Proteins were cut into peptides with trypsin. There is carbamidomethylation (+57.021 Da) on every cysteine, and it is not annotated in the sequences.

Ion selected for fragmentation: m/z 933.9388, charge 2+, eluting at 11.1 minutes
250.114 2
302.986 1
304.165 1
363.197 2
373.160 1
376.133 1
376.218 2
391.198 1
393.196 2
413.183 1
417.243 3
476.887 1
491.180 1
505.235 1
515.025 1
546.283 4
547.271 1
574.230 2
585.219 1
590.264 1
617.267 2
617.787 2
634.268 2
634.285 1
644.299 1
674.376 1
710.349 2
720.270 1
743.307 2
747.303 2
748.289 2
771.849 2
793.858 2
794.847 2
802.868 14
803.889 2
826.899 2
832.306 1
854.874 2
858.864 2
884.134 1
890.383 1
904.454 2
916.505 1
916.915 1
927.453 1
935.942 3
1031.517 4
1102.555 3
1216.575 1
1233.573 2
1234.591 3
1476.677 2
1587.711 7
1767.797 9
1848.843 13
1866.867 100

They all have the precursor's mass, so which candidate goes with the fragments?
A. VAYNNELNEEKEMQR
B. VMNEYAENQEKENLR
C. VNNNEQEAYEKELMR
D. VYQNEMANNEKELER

VYQNEMANNEKELER, choice D.

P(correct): 99%
Fragment matches:
m/z 304.165: y2
m/z 363.197: a3
m/z 391.198: b3
m/z 417.243: y3
m/z 505.235: b4
m/z 546.283: y4
m/z 617.267: b5-17
m/z 634.285: b5
m/z 674.376: y5
m/z 747.303: b6-18
m/z 748.289: b6-17
m/z 793.858: y13-18^2
m/z 802.868: y13^2
m/z 1031.517: y8
m/z 1102.555: y9
m/z 1216.575: y10-17
m/z 1233.573: y10
m/z 1476.677: y12
m/z 1587.711: y13-17
m/z 1767.797: y14
m/z 1866.867: p